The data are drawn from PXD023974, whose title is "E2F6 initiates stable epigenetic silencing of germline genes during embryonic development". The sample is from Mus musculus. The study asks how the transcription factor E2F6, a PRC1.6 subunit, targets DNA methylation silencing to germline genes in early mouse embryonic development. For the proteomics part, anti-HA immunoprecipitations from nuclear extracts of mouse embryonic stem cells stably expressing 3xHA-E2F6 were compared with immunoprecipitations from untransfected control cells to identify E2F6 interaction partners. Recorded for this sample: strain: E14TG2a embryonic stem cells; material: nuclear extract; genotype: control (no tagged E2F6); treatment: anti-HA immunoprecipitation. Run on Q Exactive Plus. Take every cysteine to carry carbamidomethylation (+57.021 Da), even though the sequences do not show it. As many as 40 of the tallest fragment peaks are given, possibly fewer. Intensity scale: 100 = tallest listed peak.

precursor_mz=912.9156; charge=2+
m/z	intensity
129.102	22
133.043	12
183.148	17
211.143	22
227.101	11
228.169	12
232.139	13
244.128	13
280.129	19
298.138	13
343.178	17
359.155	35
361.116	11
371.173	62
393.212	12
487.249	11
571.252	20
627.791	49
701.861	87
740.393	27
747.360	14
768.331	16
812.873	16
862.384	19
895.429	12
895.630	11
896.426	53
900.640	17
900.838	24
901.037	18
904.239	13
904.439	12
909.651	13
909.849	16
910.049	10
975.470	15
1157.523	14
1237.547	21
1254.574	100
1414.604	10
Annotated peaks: none made
Proposed peptide: unidentified
Observed mass: 1823.817 Da